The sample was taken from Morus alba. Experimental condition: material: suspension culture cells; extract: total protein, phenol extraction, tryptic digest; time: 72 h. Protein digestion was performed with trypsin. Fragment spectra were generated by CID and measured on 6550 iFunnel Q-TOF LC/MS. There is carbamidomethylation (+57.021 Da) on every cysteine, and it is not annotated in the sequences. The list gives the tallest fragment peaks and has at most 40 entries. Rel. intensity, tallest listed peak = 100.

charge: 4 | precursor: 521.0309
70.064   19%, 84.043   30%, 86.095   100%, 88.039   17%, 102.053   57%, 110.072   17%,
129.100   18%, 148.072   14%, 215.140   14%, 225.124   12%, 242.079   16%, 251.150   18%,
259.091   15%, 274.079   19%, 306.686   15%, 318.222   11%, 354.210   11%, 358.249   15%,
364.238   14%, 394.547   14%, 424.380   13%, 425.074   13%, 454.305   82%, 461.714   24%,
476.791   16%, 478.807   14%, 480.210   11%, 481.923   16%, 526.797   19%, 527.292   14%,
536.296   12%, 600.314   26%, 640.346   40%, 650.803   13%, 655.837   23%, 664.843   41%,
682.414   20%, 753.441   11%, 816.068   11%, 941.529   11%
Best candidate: LHLFELEEEMKIDPPIK, probability 90%
Calculated monoisotopic mass: 2080.0915 Da
Error: +1.5 ppm
Bond coverage: 7 of 16
Observed mass: 2080.094 Da
Peak identities: imm(L/I) = 86.10; y4 = 454.31; y11 2+ = 664.84; b5 = 640.35; imm(E-H2O) = 84.04; y10 2+ = 600.31; y11-H2O 2+ = 655.84; y6 = 682.41; imm(P) = 70.06; y9-H2O 2+ = 526.80; b2 = 251.15; imm(H) = 110.07; imm(D) = 88.04; EE internal = 259.09; y9-NH3 2+ = 527.29; b3 = 364.24; b6 = 753.44